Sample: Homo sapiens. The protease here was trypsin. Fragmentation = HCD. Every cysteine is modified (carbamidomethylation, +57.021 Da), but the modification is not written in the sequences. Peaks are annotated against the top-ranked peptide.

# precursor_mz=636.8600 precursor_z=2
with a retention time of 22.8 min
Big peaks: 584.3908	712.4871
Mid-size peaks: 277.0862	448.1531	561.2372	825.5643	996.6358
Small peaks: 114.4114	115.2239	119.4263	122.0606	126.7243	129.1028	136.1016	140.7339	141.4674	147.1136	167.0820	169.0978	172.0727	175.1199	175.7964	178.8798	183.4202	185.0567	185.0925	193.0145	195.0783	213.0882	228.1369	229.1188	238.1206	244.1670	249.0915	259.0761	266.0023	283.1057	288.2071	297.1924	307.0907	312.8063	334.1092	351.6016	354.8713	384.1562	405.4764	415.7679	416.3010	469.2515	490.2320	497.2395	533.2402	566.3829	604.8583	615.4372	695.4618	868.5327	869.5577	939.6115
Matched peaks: y1-H2O (129.1028), y1 (147.1136), int. PA (169.0978), int. GN (172.0727), b2-CH4SO (213.0882), int. NL (228.1369), a2 (249.0915), b2-H2O (259.0761), b2 (277.0862), int. PAK (297.1924), b3 (334.1092), b4-CH4SO (384.1562), y3 (416.3010), b4 (448.1531), b5-CH4SO (497.2395), a5 (533.2402), b5 (561.2372), int. PAKLR (566.3829), precursor-CH4SO²⁺ (604.8583), y5 (615.4372), y6-NH3 (695.4618), y6 (712.4871), y7 (825.5643), y8 (939.6115), y9 (996.6358)
Likeliest peptide: M(+15.99)EGNLPAKLRK
Confidence: secure, 99%
Close rivals: none
Chemical formula: C54H97N17O16S | Calculated mass: 1271.7020 Da | Explained intensity: 69% | Protein match: G protein-activated inward rectifier potassium channel 1 (KCNJ3, P48549) | Position in protein: 484-494 | Species: Homo sapiens | Neutral mass: 1271.705 Da | Residues the ladder does not order: M1-E2, A7-K8, L9-R10